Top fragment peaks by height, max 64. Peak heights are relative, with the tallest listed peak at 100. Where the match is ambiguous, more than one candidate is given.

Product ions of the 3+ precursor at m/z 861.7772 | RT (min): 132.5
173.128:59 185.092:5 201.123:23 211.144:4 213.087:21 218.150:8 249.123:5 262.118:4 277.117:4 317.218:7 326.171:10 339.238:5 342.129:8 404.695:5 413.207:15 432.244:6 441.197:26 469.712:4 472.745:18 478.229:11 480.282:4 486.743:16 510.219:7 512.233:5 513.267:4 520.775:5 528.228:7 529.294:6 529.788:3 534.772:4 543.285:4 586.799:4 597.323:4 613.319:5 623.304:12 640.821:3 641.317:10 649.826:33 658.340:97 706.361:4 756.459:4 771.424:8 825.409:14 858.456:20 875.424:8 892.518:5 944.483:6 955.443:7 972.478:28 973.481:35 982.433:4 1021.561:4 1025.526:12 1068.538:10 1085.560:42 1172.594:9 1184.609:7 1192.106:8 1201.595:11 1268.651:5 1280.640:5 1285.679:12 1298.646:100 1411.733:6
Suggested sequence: TVPLKEENNFLPDLDSIPEDVAK
Confidence: 99%
Runners-up: none found
Modified residues: none; Monoisotopic mass: 2582.3116 Da; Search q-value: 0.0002; Protein: LL-diaminopimelate aminotransferase (dapL, O66630); Location: 143-165; Observed mass: 2582.310 Da; Specificity: one end was not made by the enzyme; Residues the ladder does not order: T1-V2, P3-N9, D13-L14, P18-E19, A22-K23
Explained peaks:
218.150	y2
317.218	y3
432.244	y4
658.340	y6
771.424	y7
858.456	y8
973.481	y9
1201.595	y11
1298.646	y12
649.826	y12 2+
1411.733	y13
1192.106	y21 2+
201.123	b2
1025.526	b9
513.267	b9 2+
1172.594	b10
586.799	b10 2+
1285.679	b11
641.317	y6-NH3
1280.640	y12-H2O
640.821	y12-H2O 2+
1268.651	b11-NH3
173.128	a2
185.092	internal-PD-CO
211.144	internal-PL
213.087	internal-PD
262.118	internal-NF
326.171	internal-LPD
339.238	internal-PLK
342.129	internal-PED
441.197	internal-PDLD
512.233	internal-PEDVA
528.228	internal-PDLDS
597.323	internal-PLKEE

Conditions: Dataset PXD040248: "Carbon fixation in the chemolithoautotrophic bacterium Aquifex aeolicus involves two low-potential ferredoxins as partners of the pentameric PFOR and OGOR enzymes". The sample material stems from Aquifex aeolicus. Conditions of this sample: strain: VF5; material: cells; medium: SME mineral medium with thiosulfate under H2/CO2; time: late exponential phase; extract: total protein extract (5% SDS), S-Trap digestion. Peptides were produced with trypsin as the protease. Setup: Q Exactive, HCD.